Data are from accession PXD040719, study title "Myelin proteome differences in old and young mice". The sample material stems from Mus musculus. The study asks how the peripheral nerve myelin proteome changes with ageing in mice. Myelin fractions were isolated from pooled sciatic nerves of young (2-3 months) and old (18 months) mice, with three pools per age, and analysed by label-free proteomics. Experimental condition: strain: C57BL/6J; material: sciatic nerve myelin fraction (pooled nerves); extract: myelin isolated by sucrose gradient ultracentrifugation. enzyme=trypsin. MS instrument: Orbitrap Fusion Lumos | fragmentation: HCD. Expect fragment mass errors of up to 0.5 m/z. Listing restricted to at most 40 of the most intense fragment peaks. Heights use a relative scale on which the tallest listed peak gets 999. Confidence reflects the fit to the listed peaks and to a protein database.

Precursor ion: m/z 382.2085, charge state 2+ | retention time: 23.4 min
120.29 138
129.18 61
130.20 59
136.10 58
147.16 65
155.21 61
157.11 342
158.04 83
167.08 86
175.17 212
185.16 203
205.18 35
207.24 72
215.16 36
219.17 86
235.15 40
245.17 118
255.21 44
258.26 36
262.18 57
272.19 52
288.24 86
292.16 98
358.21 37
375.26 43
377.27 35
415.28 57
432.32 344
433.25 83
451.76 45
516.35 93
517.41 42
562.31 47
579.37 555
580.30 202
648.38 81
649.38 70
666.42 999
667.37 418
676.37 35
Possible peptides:
#1 PSFGLSR - secure, 99%
PTMs: none; Monoisotopic mass: 762.4024 Da; Precursor error: +0.0 ppm; Explained intensity: 76%; Bonds covered: 6 of 6; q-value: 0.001; Protein match: Periaxin (Prx, O55103); Residues: 1010-1016; Neutral mass: 762.402 Da; Stretches of unproven order: none
Annotated peaks: 666.42 is y6 | 579.37 is y5 | 667.37 is y6 M+1 | 432.32 is y4 | 157.11 is a2 | 175.17 is y1 | 185.16 is b2 | 580.30 is y5 M+1 | 120.29 is Imm-F | 245.17 is y2-NH3 | 167.08 is b2-H2O | 433.25 is y4 M+1 | 648.38 is y6-H2O | 262.18 is y2 | 415.28 is y4-NH3 | 562.31 is y5-NH3 | 375.26 is y3 | 358.21 is y3-NH3